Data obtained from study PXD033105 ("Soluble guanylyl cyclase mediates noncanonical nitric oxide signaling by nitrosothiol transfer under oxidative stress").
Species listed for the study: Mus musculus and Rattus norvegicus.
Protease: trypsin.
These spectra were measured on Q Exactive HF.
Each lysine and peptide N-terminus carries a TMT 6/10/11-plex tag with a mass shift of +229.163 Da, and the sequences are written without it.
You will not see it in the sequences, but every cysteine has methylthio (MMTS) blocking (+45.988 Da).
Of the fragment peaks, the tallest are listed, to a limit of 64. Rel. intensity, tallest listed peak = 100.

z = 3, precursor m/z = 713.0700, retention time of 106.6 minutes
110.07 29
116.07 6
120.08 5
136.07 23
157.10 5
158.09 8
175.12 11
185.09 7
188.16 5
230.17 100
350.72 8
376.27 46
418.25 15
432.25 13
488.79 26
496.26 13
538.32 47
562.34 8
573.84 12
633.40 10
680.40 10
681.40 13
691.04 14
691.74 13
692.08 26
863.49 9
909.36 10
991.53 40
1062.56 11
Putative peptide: RSGVAYIVAPSGSTADK
ID confidence: highly likely
Theoretical neutral mass: 2136.1945 Da | Precursor error: -2.9 ppm | Explained intensity: 68% | Bonds covered: 7 of 16 | Residues whose order the peaks leave open: R1-A5, P10-T14, A15-D16
Ions assigned: 376.27 y1, 562.34 y3, 991.53 y8, 496.26 y8(2+), 1062.56 y9, 350.72 b5(2+), 863.49 b6, 432.25 b6(2+), 488.79 b7(2+), 538.32 b8(2+), 573.84 b9(2+), 157.10 int. GV, 185.09 int. PS, 136.07 immonium Y, 230.17 tag ion